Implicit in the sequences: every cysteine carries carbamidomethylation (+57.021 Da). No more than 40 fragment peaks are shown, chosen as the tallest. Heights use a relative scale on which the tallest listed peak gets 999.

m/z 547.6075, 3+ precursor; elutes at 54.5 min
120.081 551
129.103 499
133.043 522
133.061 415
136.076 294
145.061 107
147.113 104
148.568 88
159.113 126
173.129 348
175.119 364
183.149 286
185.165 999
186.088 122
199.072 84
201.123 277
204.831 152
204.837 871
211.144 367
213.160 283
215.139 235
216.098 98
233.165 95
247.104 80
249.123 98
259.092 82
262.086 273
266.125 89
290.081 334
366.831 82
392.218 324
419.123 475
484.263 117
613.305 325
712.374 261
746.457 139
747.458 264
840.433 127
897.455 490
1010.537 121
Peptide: VLCEEIGQVEHATR - almost certain, 99%
PTMs: only the fixed ones; Chemical formula: C68H113N21O24S; Precursor error: +1.1 ppm; Intensity explained: 37%; Bond coverage: 8 of 13; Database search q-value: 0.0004; Neutral mass: 1639.801 Da
Fragment matches:
120.081 551 unknown
129.103 499 unknown
133.043 522 immonium C(cam)
133.061 415 unknown
136.076 294 unknown
145.061 107 unknown
147.113 104 unknown
148.568 88 unknown
159.113 126 unknown
173.129 348 unknown
175.119 364 y1
183.149 286 unknown
185.165 999 a2
186.088 122 unknown
199.072 84 unknown
201.123 277 unknown
204.831 152 unknown
204.837 871 unknown
211.144 367 unknown
213.160 283 b2
215.139 235 unknown
216.098 98 unknown
233.165 95 unknown
247.104 80 unknown
249.123 98 unknown
259.092 82 unknown
262.086 273 unknown
266.125 89 unknown
290.081 334 unknown
366.831 82 unknown
392.218 324 unknown
419.123 475 int CEE
484.263 117 y4
613.305 325 y5
712.374 261 y6
746.457 139 unknown
747.458 264 unknown
840.433 127 y7
897.455 490 y8
1010.537 121 y9

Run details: Proteins were cut into peptides with trypsin. Run on Q Exactive.